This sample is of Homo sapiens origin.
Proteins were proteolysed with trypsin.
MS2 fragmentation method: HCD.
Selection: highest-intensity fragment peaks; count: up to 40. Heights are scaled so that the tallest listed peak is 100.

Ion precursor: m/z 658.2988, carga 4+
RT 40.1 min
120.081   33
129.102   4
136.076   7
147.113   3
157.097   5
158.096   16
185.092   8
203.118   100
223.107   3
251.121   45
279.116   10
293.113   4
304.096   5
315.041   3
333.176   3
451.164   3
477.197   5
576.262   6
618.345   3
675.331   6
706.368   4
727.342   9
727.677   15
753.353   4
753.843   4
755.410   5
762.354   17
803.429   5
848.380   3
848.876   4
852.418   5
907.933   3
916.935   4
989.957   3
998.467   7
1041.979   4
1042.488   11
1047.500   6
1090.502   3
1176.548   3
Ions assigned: 251.12 [a2] | 120.08 [immonium F] | 727.68 [y18+++ iso1] | 1042.49 [y17++ iso1] | 279.12 [b2] | 727.34 [y18+++] | 185.09 [internal PS] | 136.08 [immonium Y] | 998.47 [y16++] | 675.33 [y6] | 576.26 [y5] | 477.20 [internal PSYE] | 852.42 [y14++] | 157.10 [internal PS-CO] | 304.10 [internal MGD] | 803.43 [y7] | 1041.98 [y17++] | 916.94 [y15++] | 129.10 [y1-H2O] | 293.11 [internal YE] | 706.37 [y12++] | 1090.50 [y18++] | 333.18 [y3] | 147.11 [y1] | 451.16 [b4] | 989.96 [y16-NH3++] | 907.93 [y15-H2O++]
Assignment: FMGDPSYEYEHTELQKVNEGEK, probability 0.99
Calculated monoisotopic mass: 2629.1642 Da
Intensity explained: 56%
Backbone bonds with an ion: 12 of 21
Organism: Homo sapiens
Neutral mass: 2629.166 Da